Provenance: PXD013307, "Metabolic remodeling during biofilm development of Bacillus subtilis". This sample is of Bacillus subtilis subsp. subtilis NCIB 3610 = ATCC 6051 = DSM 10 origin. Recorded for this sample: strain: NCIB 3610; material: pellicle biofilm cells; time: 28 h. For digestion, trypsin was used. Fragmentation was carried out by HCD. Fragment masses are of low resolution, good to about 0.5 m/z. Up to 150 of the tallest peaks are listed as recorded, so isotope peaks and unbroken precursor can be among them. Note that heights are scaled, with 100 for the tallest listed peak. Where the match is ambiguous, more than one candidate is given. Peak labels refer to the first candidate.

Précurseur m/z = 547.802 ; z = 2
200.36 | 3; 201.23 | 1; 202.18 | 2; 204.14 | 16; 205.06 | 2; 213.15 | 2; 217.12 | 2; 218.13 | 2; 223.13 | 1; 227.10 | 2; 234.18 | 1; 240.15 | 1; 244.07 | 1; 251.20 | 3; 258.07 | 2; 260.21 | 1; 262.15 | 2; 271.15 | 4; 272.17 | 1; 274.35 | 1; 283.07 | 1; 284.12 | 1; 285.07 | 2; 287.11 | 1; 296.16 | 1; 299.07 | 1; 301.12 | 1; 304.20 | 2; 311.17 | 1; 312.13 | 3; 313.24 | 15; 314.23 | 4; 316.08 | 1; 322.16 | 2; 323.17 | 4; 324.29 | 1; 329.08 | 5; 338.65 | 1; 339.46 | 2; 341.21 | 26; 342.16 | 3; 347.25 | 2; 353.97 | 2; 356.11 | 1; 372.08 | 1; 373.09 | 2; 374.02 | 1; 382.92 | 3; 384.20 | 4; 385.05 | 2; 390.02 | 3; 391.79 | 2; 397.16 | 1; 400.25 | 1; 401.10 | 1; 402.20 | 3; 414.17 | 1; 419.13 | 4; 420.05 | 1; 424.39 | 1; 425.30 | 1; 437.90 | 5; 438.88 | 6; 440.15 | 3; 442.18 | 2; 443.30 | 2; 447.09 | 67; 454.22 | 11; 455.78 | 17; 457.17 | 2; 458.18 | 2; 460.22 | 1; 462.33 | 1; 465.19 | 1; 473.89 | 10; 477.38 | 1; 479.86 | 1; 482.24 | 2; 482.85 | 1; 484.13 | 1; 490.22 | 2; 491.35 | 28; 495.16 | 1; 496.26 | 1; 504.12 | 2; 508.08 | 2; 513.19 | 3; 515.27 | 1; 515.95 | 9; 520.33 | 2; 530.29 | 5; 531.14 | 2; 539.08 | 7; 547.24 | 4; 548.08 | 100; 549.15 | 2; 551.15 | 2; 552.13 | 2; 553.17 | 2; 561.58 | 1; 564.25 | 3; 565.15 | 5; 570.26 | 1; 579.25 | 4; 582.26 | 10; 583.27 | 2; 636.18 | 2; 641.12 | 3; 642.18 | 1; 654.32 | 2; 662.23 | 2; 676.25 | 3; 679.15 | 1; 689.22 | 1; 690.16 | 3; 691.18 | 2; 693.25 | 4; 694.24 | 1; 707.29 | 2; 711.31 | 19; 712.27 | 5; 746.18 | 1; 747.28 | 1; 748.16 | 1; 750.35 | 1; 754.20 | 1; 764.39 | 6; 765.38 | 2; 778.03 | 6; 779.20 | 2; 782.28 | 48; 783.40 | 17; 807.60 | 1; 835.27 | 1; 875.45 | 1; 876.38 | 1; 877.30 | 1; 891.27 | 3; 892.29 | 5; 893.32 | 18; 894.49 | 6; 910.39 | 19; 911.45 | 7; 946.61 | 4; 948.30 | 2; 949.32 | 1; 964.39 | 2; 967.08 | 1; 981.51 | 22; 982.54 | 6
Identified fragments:
204.14	y2
296.16	b3-NH3
313.24	b3
323.17	y3-H2O
341.21	y3
384.20	b4
454.22	y4
455.78	y8++
491.35	y9++
513.19	b5
539.08	p-H2O++
582.26	y5
583.27	y5 13C
711.31	y6
712.27	y6 13C
764.39	y7-H2O
782.28	y7
783.40	y7 13C
893.32	y8-NH3
894.49	y8-NH3 13C
910.39	y8
911.45	y8 13C
964.39	y9-NH3
981.51	y9
982.54	y9 13C
First choice: IAQAEQLHGK
Estimated confidence: 0.99
Also possible: n/a
Theoretical neutral mass: 1093.5880 Da
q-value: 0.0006
Protein's organism: Bacillus subtilis
Order not shown by the fragments: G9-K10